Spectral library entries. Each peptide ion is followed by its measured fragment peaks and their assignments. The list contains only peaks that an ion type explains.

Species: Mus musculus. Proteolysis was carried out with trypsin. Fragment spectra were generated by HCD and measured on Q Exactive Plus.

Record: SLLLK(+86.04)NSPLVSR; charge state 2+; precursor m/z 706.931
173.129 48 a2
175.119 10 y1
199.181 10 int. LL-CO
201.124 70 b2
227.176 4 int. LL
262.151 19 y2
296.197 3 b3-H2O
310.213 4 int. PLV
314.208 43 b3
328.223 7 int. LK(+86.04)
329.182 6 int. K(+86.04)N
344.194 3 y3-NH3
361.220 7 y3
397.247 5 int. SPLV
427.293 5 b4
441.310 5 int. LLK(+86.04)
493.782 5 y8 2+
554.332 4 y5-NH3
571.358 27 y5
658.390 32 y6
754.424 4 y7-H2O
755.407 11 y7-NH3
772.434 100 y7
968.555 6 y8-H2O
986.566 83 y8
1099.650 46 y9
1212.736 15 y10
Match confidence: 90%